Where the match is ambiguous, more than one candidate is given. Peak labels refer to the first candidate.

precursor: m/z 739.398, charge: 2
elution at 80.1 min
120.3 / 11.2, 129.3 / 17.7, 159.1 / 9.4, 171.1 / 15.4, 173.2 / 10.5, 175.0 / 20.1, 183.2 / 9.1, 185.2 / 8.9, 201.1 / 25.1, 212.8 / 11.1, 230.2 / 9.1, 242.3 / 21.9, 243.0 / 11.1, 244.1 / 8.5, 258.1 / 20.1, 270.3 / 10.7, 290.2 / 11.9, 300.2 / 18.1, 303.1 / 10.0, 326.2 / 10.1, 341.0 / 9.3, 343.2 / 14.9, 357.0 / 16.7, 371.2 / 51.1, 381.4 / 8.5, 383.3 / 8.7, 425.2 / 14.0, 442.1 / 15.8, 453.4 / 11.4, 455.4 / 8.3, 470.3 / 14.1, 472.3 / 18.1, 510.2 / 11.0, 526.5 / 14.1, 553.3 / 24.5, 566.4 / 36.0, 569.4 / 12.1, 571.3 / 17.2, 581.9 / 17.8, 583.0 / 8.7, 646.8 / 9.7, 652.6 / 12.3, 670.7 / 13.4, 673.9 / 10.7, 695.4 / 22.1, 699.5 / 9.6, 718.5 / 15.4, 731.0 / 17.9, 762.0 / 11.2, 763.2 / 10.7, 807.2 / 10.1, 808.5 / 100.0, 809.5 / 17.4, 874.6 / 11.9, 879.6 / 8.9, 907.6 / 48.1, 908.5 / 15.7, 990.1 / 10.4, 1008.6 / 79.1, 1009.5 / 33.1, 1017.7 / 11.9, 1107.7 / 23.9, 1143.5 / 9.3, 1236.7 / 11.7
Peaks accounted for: 175.0: y_1, 290.2: y_2, 566.4: y_4, 695.4: y_5, 808.5: y_6, 907.6: y_7, 1008.6: y_8, 1107.7: y_9, 1236.7: y_10, 171.1: b_2, 242.3: b_3, 371.2: b_4, 470.3: b_5, 571.3: b_6, 553.3: b_6-H2O, 343.2: a_4, 809.5: y_6 iso1, 908.5: y_7 iso1, 1009.5: y_8 iso1
Best candidate: LGAEVTVIEYLDR
Certainty: 99%
PTMs: none | Chemical formula: C66H108N16O22 | Monoisotopic mass: 1476.7824 Da | Matched intensity: 51% | Precursor neutral mass: 1476.781 Da | Stretches of unproven order: L1-G2, Y10-L11

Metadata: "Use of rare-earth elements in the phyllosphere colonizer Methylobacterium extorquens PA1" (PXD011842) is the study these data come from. Taxonomy: Methylorubrum extorquens PA1. Experimental condition: strain: PA1; material: bacterial cells. The protease here was trypsin. Spectra from Orbitrap Fusion, fragmentation method HCD. Expect fragment mass errors of up to 0.5 m/z.